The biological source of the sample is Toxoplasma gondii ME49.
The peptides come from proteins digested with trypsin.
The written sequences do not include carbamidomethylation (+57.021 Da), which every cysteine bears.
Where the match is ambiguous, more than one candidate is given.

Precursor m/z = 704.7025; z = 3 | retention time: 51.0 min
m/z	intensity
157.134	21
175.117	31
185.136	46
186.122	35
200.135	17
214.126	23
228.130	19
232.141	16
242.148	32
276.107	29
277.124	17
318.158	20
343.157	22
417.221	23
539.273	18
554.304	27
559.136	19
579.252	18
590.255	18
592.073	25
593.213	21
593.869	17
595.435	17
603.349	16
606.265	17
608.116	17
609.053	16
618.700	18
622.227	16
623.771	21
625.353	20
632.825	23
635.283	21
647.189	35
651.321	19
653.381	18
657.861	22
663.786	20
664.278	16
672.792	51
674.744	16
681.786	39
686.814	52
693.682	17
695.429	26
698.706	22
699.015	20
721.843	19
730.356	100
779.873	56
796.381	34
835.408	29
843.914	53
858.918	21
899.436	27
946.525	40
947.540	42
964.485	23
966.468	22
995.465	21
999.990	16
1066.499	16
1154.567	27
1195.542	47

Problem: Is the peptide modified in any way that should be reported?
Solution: No, nothing to report.

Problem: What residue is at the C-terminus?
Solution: Arginine (R)

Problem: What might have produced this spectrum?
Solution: LALQQVSAFSTGLGNAHQNR, 0.99

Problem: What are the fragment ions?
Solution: y14^2 = 730.356, y16^2 = 843.914, y7 = 796.381, y1 = 175.117, y16-NH3^2 = 835.408, y17-NH3^2 = 899.436, y11 = 1154.567, y18^2 = 964.485, y3 = 417.221, y9 = 966.468, p-H2O^3 = 698.706, a2 = 157.134, p-NH3^3 = 699.015, y12^2 = 651.321, y14-NH3^2 = 721.843, y19^2 = 999.990

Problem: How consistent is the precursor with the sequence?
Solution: The calculated m/z is 704.7030, so the error is -0.7 ppm.

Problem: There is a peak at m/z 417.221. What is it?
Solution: The signal at m/z 417.221 corresponds to y3, namely the last 3 residues (QNR), charge 1+.